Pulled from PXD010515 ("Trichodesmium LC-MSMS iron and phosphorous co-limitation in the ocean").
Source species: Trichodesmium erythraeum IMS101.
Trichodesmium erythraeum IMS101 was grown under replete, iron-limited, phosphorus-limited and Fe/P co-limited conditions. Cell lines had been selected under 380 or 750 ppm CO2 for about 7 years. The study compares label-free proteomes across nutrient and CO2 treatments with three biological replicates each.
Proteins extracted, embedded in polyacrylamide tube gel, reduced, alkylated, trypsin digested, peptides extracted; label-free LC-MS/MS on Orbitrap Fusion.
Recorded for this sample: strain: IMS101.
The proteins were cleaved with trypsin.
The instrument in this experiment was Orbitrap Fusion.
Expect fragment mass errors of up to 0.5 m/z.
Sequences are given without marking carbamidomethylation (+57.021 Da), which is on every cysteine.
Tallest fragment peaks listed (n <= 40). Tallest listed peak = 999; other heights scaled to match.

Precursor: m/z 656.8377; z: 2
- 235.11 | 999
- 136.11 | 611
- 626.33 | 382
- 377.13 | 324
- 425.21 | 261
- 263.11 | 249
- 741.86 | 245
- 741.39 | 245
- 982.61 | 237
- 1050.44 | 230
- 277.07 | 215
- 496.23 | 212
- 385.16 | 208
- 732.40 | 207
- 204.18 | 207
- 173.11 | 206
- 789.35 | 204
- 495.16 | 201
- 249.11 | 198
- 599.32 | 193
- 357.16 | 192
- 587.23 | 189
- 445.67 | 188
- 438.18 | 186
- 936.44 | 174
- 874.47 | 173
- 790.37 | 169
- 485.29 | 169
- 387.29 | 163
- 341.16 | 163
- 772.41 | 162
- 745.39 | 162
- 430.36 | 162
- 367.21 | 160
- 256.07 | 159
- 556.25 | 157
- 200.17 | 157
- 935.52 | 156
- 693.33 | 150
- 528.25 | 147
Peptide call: YVNFYIQHTK (99%)
Modified residues: none
Formula: C63H89N15O16
Monoisotopic mass: 1311.6612 Da
Precursor error: -0.2 ppm
Share of listed intensity explained: 36%
Bonds covered: 5 of 9
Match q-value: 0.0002
Protein match: Methyltransferase FkbM family (Tery_1251, Q116H8)
Taxon: Trichodesmium erythraeum
Precursor neutral mass: 1311.661 Da
Residues the ladder does not order: Y1-V2, I6-Q7, H8-K10
Peak assignments: a2 at 235.11, b2 at 263.11, y3-H2O at 367.21, b3 at 377.13, y3 at 385.16, y4-H2O at 495.16, a4 or y4-NH3 at 496.23, y5 at 626.33, y6 at 789.35, y7 at 936.44, y8 at 1050.44